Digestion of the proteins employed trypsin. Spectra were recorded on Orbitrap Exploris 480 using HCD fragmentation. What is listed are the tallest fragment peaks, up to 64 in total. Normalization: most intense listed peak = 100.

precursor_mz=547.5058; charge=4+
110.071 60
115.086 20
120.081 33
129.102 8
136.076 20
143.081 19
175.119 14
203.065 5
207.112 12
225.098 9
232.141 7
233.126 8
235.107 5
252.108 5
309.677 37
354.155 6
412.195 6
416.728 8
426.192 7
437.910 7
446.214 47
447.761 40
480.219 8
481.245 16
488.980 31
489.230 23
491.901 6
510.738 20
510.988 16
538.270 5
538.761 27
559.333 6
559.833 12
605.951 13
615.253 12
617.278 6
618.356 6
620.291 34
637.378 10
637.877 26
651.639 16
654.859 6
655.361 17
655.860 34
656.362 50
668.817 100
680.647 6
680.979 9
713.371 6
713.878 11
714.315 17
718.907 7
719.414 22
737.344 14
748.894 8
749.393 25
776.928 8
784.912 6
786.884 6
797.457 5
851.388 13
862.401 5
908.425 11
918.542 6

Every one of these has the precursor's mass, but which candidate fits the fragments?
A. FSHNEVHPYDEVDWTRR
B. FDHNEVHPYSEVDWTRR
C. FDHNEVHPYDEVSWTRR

A, i.e. FSHNEVHPYDEVDWTRR. Matched fragment ions of the b and y series: 20 for A, 6 for B and 4 for C.

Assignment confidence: 99%
Marked peaks:
110.071  immonium H
120.081  immonium F
136.076  immonium Y
175.119  y1
207.112  a2
225.098  internal SH
235.107  b2
252.108  internal HN
309.677  y4 2+
354.155  b3-H2O
416.728  y6 2+
426.192  b7 2+
446.214  y10 3+
480.219  internal HNEV
481.245  y7 2+
488.980  y15 4+
489.230  y15 4+ M+1
491.901  y11 3+
510.738  y16 4+
510.988  y16 4+ M+1
538.761  y8 2+
605.951  y14 3+
615.253  b5
620.291  y9 2+
651.639  y15 3+
668.817  y10 2+
680.647  y16 3+
680.979  y16 3+ M+1
714.315  b6
737.344  y11 2+
786.884  y12 2+
851.388  b7
908.425  y14 2+